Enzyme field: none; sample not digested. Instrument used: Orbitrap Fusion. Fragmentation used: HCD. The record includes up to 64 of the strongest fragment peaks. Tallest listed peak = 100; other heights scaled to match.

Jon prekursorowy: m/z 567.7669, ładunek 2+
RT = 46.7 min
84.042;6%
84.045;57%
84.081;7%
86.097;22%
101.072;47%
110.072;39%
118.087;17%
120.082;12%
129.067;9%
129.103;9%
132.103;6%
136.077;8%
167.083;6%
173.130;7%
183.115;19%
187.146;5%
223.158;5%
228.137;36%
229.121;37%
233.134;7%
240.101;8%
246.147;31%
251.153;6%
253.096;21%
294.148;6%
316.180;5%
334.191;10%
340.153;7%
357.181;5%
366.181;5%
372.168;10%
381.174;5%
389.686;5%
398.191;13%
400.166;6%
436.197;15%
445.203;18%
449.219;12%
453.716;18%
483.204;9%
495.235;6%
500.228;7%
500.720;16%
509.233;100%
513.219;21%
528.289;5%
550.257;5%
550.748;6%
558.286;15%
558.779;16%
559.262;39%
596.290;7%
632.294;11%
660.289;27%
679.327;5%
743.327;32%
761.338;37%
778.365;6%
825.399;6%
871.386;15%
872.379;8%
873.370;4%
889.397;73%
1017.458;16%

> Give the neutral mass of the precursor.
Using (m/z − 1.00728) × 2, the mass is 1133.519 Da.

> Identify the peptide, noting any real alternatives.
M(ox)LHDFTQQV
Conf.: 99%

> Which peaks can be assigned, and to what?
84.045 (Imm-Q-17), 86.097 (Imm-L/I), 101.072 (Imm-Q), 110.072 (Imm-H), 118.087 (y1), 120.082 (Imm-F), 223.158 (int LH-28), 228.137 (y2-18), 229.121 (y2-17), 233.134 (a2), 246.147 (y2), 251.153 (int LH), 253.096 (int HD), 334.191 (b3-64), 357.181 (y3-17), 366.181 (int LHD), 372.168 (b6-18(2+)), 381.174 (b6(2+)), 398.191 (b3), 400.166 (int HDF), 436.197 (b7-18(2+)), 445.203 (b7(2+)), 449.219 (b4-64), 500.228 (b8-18(2+)), 500.720 (b8-17(2+)), 509.233 (b8(2+)), 513.219 (b4), 559.262 (precursor-17(2+)), 596.290 (b5-64), 632.294 (a5), 660.289 (b5), 743.327 (b6-18), 761.338 (b6), 825.399 (b7-64), 871.386 (b7-18), 872.379 (b7-17), 889.397 (b7), 1017.458 (b8)

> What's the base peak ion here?
The peak at m/z 509.233 is assigned to b8(2+), which represents the first 8 residues (MLHDFTQQ), charge 2+.

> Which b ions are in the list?
b3, b4, b5, b6, b7 and b8.

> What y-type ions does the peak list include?
y1 and y2.

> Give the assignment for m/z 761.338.
mz=761.338; ion=b6; description=the first 6 residues (MLHDFT), charge 1+